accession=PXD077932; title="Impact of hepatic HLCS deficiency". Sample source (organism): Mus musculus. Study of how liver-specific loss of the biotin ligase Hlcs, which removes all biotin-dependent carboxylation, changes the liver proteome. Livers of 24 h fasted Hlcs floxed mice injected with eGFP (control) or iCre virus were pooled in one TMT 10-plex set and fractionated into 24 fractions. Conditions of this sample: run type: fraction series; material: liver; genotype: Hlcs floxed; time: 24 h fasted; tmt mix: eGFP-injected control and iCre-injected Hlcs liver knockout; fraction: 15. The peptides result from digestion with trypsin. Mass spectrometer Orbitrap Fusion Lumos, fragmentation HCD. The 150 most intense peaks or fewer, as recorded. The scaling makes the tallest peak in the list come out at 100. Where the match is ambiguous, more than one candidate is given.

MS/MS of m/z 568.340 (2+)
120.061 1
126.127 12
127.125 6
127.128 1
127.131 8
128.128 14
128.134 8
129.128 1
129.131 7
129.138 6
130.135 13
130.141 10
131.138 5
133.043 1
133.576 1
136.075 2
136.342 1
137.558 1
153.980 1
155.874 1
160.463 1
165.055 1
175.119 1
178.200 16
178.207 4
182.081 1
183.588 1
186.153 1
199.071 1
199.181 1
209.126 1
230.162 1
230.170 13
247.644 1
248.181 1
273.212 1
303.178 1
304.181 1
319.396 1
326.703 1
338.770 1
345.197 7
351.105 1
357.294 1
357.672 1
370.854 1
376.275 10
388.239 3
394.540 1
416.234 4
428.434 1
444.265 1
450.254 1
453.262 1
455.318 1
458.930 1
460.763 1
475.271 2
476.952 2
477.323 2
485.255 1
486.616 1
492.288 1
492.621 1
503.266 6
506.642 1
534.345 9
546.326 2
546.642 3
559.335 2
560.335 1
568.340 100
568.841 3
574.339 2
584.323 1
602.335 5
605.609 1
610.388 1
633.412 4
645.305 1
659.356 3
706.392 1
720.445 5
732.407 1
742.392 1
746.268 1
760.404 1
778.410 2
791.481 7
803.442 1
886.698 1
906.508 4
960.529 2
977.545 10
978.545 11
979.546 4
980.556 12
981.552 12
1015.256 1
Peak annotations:
y1+: 376.28
y2+: 477.32
y3+: 534.35
y4+: 633.41
y5+: 720.45
y6+: 791.48
b1+: 345.20
b2+: 416.23
b3+: 503.27
b4+: 602.34
b5+: 659.36
b6+: 760.40
b3-H2O+: 485.26
b4-H2O+: 584.32
b6-H2O+: 742.39
a2+: 388.24
a3+: 475.27
a4+: 574.34
a6+: 732.41
prec-H2O++: 559.34
prec++: 568.34
whole tag: 230.17
reporter: 126.13
reporter: 127.13
reporter: 127.13
reporter: 127.13
reporter: 128.13
reporter: 128.13
reporter: 129.13
reporter: 129.13
reporter: 129.14
reporter: 130.14
reporter: 130.14
reporter: 131.14
prec++ 13C: 568.84
Suggested sequence: [TMT6plex]-DASVGTK[TMT6plex] [0.99]
Calculated monoisotopic mass: 1134.6650 Da; Matched intensity: 70%; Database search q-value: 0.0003; Protein's organism: Mus musculus; Order taken from the database: none